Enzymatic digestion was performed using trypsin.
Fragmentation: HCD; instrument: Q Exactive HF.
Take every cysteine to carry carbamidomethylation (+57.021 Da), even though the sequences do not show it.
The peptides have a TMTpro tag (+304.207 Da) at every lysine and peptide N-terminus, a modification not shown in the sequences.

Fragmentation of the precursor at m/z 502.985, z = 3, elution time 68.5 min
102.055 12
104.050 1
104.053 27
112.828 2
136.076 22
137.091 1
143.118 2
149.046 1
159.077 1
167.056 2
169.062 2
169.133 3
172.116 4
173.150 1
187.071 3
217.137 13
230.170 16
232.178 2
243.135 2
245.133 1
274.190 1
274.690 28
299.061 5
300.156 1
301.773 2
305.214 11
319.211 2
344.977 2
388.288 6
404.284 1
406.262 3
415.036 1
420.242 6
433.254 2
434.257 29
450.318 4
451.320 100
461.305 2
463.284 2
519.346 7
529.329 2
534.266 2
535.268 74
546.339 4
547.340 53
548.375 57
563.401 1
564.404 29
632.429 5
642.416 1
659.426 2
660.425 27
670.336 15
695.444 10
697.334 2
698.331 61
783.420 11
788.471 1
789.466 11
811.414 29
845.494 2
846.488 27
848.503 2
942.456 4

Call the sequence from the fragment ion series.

The 3+ precursor ion, m/z 502.985, has neutral mass 1505.933 Da.

b series, N-terminal residue first, counted from a proton (1.007):
b1 434.257: +433.250 = E with the terminal +304.21
b2 547.340: +113.083 = L/I
b3 660.425: +113.085 = L/I
b4 789.466: +129.041 = E
b5 846.488: +57.022 = G
MH+ minus water minus the last b ion: 642.44 = an unread stretch

So far the sequence reads ELLEG[642.44], with masses in place of the unread parts. Read L as L or I.

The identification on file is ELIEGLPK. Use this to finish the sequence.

Gap 642.44 -> LPK(+304.21) (642.439)
Total: 1505.931 Da calculated, 1505.933 Da from the precursor.

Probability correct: 0.99
What each peak is:
y1	451.320
y2	548.375
y2(2+)	274.690
b1	434.257
b2	547.340
b3	660.425
b4	789.466
b5	846.488
b2-H2O	529.329
b3-H2O	642.416
a1	406.262
a2	519.346
a3	632.429
internal-EG-CO	159.077
internal-EG-H2O	169.062
internal-EG	187.071
internal-IE	243.135
internal-IEG	300.156
immonium E	102.055
cleaved tag	305.214